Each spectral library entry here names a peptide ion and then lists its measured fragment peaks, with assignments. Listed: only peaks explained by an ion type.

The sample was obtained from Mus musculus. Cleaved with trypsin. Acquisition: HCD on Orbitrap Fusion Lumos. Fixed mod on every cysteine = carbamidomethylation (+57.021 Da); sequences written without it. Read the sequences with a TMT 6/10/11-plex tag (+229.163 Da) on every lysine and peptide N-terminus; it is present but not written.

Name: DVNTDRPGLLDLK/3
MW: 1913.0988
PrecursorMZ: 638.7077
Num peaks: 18
230.170 83 intact tag
345.197 27 b1
376.276 100 y1
444.266 9 b2
465.746 14 b6^2+
489.360 48 y2
558.308 10 b3
570.869 33 y8^2+
604.386 22 y3
659.359 15 b4
713.380 48 b11^2+
717.470 21 y4
774.382 28 b5
785.461 22 y12^2+
887.577 8 y6
913.457 16 b6-NH3
984.627 26 y7
1067.529 11 b8-NH3
Estimated confidence: confident